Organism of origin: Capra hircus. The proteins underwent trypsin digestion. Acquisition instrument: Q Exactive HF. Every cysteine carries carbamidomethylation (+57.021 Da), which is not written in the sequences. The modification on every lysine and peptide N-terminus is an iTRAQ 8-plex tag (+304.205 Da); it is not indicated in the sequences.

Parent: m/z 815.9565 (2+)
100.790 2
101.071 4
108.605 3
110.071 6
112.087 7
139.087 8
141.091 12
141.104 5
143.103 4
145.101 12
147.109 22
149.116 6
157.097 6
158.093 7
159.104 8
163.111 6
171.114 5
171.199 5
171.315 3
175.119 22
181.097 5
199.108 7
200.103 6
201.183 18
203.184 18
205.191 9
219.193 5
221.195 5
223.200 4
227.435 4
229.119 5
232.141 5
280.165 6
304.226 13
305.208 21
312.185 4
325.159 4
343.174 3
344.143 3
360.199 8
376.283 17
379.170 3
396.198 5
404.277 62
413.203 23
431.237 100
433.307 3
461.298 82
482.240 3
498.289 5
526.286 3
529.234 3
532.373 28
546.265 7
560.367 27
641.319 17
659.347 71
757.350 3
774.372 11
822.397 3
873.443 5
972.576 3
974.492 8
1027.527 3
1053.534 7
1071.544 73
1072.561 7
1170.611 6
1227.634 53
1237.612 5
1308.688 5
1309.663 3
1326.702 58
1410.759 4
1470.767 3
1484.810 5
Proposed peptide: VGVPTVDLDAQGR
Match confidence: confident
Modifications: only the fixed ones
Monoisotopic mass: 1629.8993 Da
Share of listed intensity explained: 63%
Bonds covered: 12 of 12
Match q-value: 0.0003
Measured neutral mass: 1629.898 Da
Fragment annotation: y4 (431.237), b2 (461.298), y10 (1071.544), y6 (659.347), y12 (1227.634), a3 (532.373), b3 (560.367), PTVD internal (413.203), y1 (175.119), a1 (376.283), PTVDLD internal (641.319), y7 (774.372), y9 (974.492), y3 (360.199), PT internal (199.108), imm R-NH3 (112.087), y5 (546.265), y10-H2O (1053.534), y1-NH3 (158.093), GV internal (157.097), AQ internal (200.103), y11 (1170.611), PT-H2O internal (181.097), y2 (232.141), y8 (873.443), PT-CO internal (171.114), DL internal (229.119), imm Q (101.071), PTVDL internal (526.286), y7-NH3 (757.350), DLD internal (344.143), y5-NH3 (529.234), y3-NH3 (343.174), b7 (972.576), a2 (433.307)